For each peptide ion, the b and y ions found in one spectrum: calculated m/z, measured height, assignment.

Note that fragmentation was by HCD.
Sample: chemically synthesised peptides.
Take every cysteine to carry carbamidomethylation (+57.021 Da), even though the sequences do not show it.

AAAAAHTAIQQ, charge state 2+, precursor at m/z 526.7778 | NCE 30
143.081:25%[b2]  147.076:100%[y1]  214.119:11%[b3]
275.135:13%[y2]  285.156:5%[b4]  333.172:7%[b8²⁺]
453.743:3%[b10²⁺]  493.252:8%[b6]  594.299:16%[b7]
665.337:50%[b8]  697.363:4%[y6]  768.400:3%[y7]
778.421:63%[b9]  839.437:6%[y8]  906.479:33%[b10]
910.474:11%[y9]

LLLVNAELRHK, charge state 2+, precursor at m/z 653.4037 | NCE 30
147.113:14%[y1]  227.175:100%[b2]  284.172:8%[y2]
340.259:49%[b3]  434.243:8%[y7²⁺]  439.328:3%[b4]
440.273:11%[y3]  483.778:22%[y8²⁺]  540.320:52%[y9²⁺]
553.357:15%[y4]  580.351:2%[b10²⁺]  596.862:12%[y10²⁺]
624.408:2%[b6]  682.399:16%[y5]  753.437:26%[y6]
867.480:90%[y7]  966.548:53%[y8]  1022.636:10%[b9]
1079.632:36%[y9]  1159.695:6%[b10]

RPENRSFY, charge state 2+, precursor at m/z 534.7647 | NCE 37
182.081:36%[y1]  254.161:17%[b2]  327.178:39%[b5²⁺]
329.150:13%[y2]  370.694:19%[b6²⁺]  383.204:20%[b3]
444.228:18%[b7²⁺]  456.714:17%[y7²⁺]  497.247:21%[b4]
572.283:4%[y4]  686.326:39%[y5]  815.368:21%[y6]
912.421:100%[y7]

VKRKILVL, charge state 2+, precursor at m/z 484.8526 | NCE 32
132.102:6%[y1]  231.170:14%[y2]  313.229:3%[b5²⁺]
369.771:43%[b6²⁺]  384.272:3%[b3]  419.305:100%[b7²⁺]
435.318:4%[y7²⁺]  512.367:4%[b4]  625.451:13%[b5]
738.535:37%[b6]  741.535:3%[y6]  837.603:6%[b7]
869.629:2%[y7]

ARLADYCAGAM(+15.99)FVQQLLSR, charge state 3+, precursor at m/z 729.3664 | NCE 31
175.119:11%[y1]  262.151:42%[y2]  345.682:2%[b6²⁺]
372.722:3%[y6²⁺]  375.235:27%[y3]  412.267:4%[b4]
422.256:2%[y7²⁺]  425.697:5%[b7²⁺]  461.216:6%[b8²⁺]
488.319:27%[y4]  489.727:21%[b9²⁺]  525.245:20%[b10²⁺]
527.294:21%[b5]  569.308:5%[y9²⁺]  598.763:19%[b11²⁺]
616.378:36%[y5]  672.297:5%[b12²⁺]  690.357:19%[b6]
721.831:2%[b13²⁺]  744.436:100%[y6]  843.505:50%[y7]
849.890:2%[b15²⁺]  850.388:18%[b7]  921.425:15%[b8]
923.435:3%[y16²⁺]  978.446:26%[b9]  990.573:47%[y8]
1049.483:31%[b10]  1137.609:13%[y9]  1196.519:16%[b11]
1208.646:2%[y10]  1265.667:5%[y11]  1343.587:4%[b12]
1442.656:3%[b13]